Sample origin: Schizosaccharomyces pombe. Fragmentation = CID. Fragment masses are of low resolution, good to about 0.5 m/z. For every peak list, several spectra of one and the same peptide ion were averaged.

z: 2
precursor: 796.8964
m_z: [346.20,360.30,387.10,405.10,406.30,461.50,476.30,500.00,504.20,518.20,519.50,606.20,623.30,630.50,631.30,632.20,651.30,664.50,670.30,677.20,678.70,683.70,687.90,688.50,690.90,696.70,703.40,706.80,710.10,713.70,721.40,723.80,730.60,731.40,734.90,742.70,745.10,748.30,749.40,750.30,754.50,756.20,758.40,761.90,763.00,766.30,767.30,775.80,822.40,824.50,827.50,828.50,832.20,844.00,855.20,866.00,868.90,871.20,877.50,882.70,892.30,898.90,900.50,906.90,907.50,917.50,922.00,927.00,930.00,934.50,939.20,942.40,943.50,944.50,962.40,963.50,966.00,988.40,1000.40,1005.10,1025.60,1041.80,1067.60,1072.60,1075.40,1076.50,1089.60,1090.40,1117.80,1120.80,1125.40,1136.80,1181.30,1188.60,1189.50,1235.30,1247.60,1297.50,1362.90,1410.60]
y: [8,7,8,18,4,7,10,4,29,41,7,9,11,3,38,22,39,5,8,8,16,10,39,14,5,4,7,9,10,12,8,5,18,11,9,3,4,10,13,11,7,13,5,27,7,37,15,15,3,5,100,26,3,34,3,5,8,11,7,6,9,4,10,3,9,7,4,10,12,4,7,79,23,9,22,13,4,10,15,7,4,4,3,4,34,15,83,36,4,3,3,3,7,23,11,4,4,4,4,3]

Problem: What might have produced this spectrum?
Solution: AFWVFDPVLGDNGR (0.99)

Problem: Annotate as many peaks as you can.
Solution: y3 346.20; b3-H2O 387.10; b3 405.10; b3 13C 406.30; a4 476.30; b4 504.20; y5 518.20; a5 623.30; y6 631.30; b5 651.30; y12^2 687.90; b6-H2O 748.30; b6 766.30; b6 13C 767.30; y8 827.50; y8 13C 828.50; a8 934.50; y9 942.40; y9 13C 943.50; b8 962.40; b8 13C 963.50; b9 1075.40; b9 13C 1076.50; y10 1089.60; y10 13C 1090.40; y11 1188.60; y11 13C 1189.50; b11 1247.60

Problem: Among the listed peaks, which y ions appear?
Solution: y3, y5, y6, y8, y9, y10, y11 and y12.

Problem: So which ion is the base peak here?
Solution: The signal at m/z 827.50 corresponds to y8, namely the last 8 residues (PVLGDNGR), charge 1+.

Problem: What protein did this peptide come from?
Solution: Putative pyridoxal kinase C6F6.11c (SPAC6F6.11c, O14242), residues 108 to 121.